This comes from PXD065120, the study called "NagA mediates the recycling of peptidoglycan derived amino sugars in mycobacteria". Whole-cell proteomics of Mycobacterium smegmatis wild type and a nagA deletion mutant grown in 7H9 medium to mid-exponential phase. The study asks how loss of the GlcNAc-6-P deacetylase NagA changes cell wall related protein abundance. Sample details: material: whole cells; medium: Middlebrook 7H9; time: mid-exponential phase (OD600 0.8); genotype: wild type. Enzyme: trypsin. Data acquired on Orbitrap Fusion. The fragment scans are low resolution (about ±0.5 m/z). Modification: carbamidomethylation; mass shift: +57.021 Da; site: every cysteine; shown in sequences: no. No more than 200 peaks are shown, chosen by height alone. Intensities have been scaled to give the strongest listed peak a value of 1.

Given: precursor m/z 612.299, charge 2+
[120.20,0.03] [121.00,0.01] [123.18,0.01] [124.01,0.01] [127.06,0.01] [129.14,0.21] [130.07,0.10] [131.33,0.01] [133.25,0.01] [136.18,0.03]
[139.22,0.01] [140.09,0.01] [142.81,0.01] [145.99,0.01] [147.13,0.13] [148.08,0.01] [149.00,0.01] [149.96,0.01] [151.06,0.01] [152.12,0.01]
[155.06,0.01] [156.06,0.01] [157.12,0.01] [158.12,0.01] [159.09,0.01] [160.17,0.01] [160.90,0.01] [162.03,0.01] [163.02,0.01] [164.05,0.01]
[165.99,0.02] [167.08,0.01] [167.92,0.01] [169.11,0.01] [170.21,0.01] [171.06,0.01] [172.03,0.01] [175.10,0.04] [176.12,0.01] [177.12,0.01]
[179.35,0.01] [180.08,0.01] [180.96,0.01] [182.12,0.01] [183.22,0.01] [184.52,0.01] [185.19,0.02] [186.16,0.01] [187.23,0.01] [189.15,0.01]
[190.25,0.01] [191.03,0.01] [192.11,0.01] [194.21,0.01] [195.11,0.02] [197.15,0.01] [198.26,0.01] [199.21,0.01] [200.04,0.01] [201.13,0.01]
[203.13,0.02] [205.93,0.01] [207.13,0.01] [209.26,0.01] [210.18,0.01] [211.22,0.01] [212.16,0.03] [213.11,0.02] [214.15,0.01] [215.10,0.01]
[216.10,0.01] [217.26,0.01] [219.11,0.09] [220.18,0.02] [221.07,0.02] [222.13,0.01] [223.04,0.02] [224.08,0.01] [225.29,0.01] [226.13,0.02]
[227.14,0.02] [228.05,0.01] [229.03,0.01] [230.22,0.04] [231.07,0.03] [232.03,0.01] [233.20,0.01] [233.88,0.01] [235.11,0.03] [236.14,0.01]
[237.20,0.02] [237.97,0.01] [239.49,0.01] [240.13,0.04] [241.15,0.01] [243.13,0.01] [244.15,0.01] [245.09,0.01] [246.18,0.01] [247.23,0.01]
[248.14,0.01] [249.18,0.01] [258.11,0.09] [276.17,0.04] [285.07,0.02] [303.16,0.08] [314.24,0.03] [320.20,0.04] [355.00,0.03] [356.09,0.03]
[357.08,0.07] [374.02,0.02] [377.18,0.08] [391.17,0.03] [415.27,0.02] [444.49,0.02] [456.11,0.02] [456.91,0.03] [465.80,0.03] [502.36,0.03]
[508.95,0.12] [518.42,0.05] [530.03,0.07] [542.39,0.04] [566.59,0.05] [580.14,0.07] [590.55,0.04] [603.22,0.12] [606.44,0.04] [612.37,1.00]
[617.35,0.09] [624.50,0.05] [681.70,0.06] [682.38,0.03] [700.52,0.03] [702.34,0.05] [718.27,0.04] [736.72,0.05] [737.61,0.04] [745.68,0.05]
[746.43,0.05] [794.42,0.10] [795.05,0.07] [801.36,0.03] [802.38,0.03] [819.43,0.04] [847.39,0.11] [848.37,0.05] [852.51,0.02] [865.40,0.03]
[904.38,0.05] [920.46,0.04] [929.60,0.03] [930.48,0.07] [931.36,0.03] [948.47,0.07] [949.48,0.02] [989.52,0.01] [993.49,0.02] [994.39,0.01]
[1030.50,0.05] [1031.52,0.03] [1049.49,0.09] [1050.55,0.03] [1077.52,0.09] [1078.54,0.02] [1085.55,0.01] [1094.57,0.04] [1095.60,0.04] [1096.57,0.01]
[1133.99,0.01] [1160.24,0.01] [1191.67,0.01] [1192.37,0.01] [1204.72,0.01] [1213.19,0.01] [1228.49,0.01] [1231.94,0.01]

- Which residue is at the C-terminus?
  Residue: lysine (K).

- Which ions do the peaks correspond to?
  - y1 +K, 147.13
- y2 +E, 276.17
- y3 +T, 377.18
- y8, 904.38
- b2 +YR, 320.20
- b3 +A, 391.17
- b5 +PE, 617.35
- b6 +T, 718.27
- b7 +E, 847.39
- b8 +T, 948.47
- b9 +E, 1077.52
- y1-18, 129.14
- b2-17, 303.16
- b8-18, 930.48
- a7, 819.43
- a8, 920.46
- precursor-18^2, 603.22
- b7 iso1, 848.37
- b8 iso1, 949.48
- b9 iso1, 1078.54

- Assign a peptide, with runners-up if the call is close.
  YRAPETETEK
Conf.: high